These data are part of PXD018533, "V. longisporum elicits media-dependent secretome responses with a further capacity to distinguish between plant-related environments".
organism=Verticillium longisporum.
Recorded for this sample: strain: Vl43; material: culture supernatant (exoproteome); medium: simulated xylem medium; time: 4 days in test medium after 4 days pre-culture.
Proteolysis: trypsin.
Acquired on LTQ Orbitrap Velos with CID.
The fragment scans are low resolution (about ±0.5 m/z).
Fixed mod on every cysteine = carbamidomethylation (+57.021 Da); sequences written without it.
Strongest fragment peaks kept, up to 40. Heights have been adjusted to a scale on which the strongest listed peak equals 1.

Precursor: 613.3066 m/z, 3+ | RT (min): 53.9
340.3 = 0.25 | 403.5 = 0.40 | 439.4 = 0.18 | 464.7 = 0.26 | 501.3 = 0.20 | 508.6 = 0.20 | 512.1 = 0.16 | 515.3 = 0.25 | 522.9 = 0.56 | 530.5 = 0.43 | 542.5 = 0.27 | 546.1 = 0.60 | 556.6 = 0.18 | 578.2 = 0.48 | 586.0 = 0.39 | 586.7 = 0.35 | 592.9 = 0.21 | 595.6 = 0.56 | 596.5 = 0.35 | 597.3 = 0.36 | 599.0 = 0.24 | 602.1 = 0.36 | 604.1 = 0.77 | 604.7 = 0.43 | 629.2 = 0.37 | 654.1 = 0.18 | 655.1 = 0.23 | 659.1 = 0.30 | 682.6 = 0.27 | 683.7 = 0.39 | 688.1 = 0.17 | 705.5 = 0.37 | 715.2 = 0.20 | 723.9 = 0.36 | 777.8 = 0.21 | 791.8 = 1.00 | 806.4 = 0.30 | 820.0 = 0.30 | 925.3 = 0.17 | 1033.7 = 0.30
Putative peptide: AGQPTM(+15.99)GFLNPWLYAR, 0.85 / other, 0.15
Modified residues: oxidation on M6
Theoretical neutral mass: 1836.8981 Da
Intensity explained: 19%
Precursor neutral mass: 1836.898 Da
Fragment assignments:
340.3 = 0.25 "?" | 403.5 = 0.40 "b8++ or y6++" | 439.4 = 0.18 "?" | 464.7 = 0.26 "?" | 501.3 = 0.20 "?" | 508.6 = 0.20 "?" | 512.1 = 0.16 "?" | 515.3 = 0.25 "?" | 522.9 = 0.56 "?" | 530.5 = 0.43 "?" | 542.5 = 0.27 "?" | 546.1 = 0.60 "?" | 556.6 = 0.18 "?" | 578.2 = 0.48 "?" | 586.0 = 0.39 "?" | 586.7 = 0.35 "?" | 592.9 = 0.21 "?" | 595.6 = 0.56 "?" | 596.5 = 0.35 "?" | 597.3 = 0.36 "?" | 599.0 = 0.24 "?" | 602.1 = 0.36 "b6" | 604.1 = 0.77 "?" | 604.7 = 0.43 "?" | 629.2 = 0.37 "?" | 654.1 = 0.18 "?" | 655.1 = 0.23 "?" | 659.1 = 0.30 "b7 or b12++" | 682.6 = 0.27 "?" | 683.7 = 0.39 "?" | 688.1 = 0.17 "?" | 705.5 = 0.37 "?" | 715.2 = 0.20 "b13++" | 723.9 = 0.36 "?" | 777.8 = 0.21 "?" | 791.8 = 1.00 "y13++" | 806.4 = 0.30 "b8" | 820.0 = 0.30 "?" | 925.3 = 0.17 "?" | 1033.7 = 0.30 "?"